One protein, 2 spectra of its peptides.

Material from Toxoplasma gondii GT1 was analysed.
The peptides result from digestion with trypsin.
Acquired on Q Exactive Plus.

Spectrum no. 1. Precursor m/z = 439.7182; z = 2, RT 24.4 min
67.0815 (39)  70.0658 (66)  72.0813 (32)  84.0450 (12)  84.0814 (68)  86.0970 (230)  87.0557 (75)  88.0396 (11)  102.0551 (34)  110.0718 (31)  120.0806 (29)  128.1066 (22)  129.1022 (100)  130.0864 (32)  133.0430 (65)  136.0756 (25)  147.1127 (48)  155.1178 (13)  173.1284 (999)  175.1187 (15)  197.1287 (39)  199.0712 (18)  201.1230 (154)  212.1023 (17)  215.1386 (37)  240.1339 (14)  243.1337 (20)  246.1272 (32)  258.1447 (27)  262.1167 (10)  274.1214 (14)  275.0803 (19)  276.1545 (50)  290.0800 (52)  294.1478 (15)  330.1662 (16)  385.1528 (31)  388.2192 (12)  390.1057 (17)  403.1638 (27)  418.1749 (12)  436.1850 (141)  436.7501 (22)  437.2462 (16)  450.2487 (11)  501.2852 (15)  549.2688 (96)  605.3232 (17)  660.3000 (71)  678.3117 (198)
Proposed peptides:
#1 SLEIC(cam)EK, probability 99%
Matched peaks:
mz,ion
147.1127,y_1 +K
276.1545,y_2 +E
436.1850,y_3 +C(cam)
549.2688,y_4 +I
678.3117,y_5 +E
201.1230,b_2 +SL
330.1662,b_3 +E
129.1022,y_1-H2O
130.0864,y_1-NH3
258.1447,y_2-H2O
418.1749,y_3-H2O
660.3000,y_5-H2O
173.1284,a_2
215.1386,internal LE-CO
243.1337,internal LE
246.1272,internal IC(cam)-CO
274.1214,internal IC(cam)
290.0800,internal C(cam)E
385.1528,internal EIC(cam)-H2O
403.1638,internal EIC(cam)
84.0450,E-H2O immonium
84.0814,K-NH3 immonium
86.0970,L/I immonium
102.0551,E immonium
133.0430,C(cam) immonium

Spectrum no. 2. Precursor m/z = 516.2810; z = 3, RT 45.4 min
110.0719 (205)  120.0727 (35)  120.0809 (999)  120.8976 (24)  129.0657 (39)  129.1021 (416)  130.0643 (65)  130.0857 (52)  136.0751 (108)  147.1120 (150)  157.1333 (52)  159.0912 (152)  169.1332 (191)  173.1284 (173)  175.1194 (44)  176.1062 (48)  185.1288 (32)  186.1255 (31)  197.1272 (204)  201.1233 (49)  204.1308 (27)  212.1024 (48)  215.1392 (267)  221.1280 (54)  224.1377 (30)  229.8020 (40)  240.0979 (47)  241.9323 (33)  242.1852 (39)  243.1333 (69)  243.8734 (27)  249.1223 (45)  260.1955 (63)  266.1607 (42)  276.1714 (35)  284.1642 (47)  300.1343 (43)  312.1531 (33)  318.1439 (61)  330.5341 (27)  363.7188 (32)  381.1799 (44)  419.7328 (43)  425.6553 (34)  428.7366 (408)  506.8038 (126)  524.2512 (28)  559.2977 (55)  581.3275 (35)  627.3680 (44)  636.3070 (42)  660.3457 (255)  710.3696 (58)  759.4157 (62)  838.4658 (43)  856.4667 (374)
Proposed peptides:
#1 ELFTSLPVTFQHK, probability 99%
Matched peaks:
mz,ion
147.1120,y_1 +K
559.2977,y_4 +FQH
660.3457,y_5 +T
759.4157,y_6 +V
856.4667,y_7 +P
428.7366,y_7 2+
243.1333,b_2 +EL
129.1021,y_1-H2O
130.0857,y_1-NH3
266.1607,y_2-H2O
419.7328,y_7-H2O 2+
215.1392,a_2
169.1332,internal PV-CO
173.1284,internal SL-CO
197.1272,internal PV
201.1233,internal SL
221.1280,internal FT-CO
249.1223,internal FT
110.0719,H immonium
120.0809,F immonium

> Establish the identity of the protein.
Pyrophosphate--fructose 6-phosphate 1-phosphotransferase (TGGT1_226960, A0A125YKV5).

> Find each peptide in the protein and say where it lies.
SLEICEK (216-222), ELFTSLPVTFQHK (997-1009).

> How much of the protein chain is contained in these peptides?
The protein has 1225 residues and they cover 20 of them (2%).